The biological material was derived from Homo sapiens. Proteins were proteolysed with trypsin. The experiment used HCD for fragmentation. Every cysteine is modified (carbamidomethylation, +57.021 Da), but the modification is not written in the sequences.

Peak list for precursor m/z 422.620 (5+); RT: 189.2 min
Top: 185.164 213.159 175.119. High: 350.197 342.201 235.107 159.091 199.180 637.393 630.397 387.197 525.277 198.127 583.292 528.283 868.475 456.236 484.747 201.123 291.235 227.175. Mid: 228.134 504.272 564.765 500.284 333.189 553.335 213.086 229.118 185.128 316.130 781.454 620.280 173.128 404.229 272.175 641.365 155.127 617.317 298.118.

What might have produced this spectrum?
{"LVEWIIVQCGPDVGRPDR": "90%"}

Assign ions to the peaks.
159.091	immonium W
175.119	y1
185.164	a2
199.180	internal II-CO
201.123	internal VE-CO
213.086	internal PD
213.159	b2
227.175	internal II
228.134	internal VQ
229.118	internal VE
298.118	internal EW-H2O
316.130	internal EW
342.201	b3
350.197	y6++
387.197	y3
456.236	y8++
484.747	y9++
500.284	a4
525.277	internal PDVGR
528.283	b4
564.765	y10++
583.292	y5-NH3
620.280	y11-NH3++
641.365	b5

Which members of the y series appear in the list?
y1, y3, y6, y8, y9 and y10.